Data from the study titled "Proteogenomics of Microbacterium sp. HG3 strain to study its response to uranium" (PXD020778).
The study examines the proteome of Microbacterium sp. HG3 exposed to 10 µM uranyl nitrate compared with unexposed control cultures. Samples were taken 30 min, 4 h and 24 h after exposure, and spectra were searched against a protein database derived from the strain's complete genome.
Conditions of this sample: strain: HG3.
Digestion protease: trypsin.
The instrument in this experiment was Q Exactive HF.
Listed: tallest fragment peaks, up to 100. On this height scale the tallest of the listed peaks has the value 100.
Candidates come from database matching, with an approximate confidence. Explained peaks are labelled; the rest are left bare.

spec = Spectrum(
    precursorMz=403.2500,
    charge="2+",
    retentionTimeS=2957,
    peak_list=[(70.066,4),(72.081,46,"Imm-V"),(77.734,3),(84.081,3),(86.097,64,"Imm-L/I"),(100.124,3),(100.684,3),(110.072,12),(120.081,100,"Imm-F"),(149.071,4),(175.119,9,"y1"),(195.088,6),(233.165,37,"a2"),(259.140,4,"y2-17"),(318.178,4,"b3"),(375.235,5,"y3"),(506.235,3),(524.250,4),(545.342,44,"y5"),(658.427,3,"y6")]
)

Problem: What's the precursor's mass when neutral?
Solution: 804.485 Da, calculated as (m/z − 1.00728) × 2.

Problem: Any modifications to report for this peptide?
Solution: No modification to report.

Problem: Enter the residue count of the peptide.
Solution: The peptide has 7 residues.

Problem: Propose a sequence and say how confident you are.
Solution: FLGIVTR (confidence 98%)